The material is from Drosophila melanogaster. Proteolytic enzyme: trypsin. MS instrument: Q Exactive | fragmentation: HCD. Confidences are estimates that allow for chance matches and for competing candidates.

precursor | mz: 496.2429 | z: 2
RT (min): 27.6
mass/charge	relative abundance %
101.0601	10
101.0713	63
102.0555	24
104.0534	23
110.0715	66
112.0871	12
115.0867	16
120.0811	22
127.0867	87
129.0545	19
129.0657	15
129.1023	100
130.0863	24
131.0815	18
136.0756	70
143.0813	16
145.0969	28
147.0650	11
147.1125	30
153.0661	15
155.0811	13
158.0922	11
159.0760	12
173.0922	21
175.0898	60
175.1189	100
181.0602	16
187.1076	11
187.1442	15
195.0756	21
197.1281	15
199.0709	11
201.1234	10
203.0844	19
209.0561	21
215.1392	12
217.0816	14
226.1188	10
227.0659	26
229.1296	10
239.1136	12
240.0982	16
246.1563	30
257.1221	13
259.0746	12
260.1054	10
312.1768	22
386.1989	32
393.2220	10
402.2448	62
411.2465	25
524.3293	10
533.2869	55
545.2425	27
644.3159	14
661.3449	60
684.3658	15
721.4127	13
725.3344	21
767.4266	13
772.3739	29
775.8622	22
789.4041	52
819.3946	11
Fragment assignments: y1 +R = 175.1189 | y2 +A = 246.1563 | y4 +GV = 402.2448 | y5 +M = 533.2869 | y6 +Q = 661.3449 | y7 +Q = 789.4041 | b2 +AM = 203.0844 | y1-NH3 = 158.0922 | y2-NH3 = 229.1296 | y6-NH3 = 644.3159 | y7-NH3 = 772.3739 | a2 = 175.0898 | immonium Q = 101.0713 | immonium M = 104.0534 | immonium R-NH3 = 112.0871
Top hit: AMQQMGVAR
Assignment confidence: very high
Mods: none
Formula: C39H70N14O12S2
Theoretical neutral mass: 990.4739 Da
Explained intensity: 36%
Bonds covered: 6 of 8
Precursor neutral mass: 990.471 Da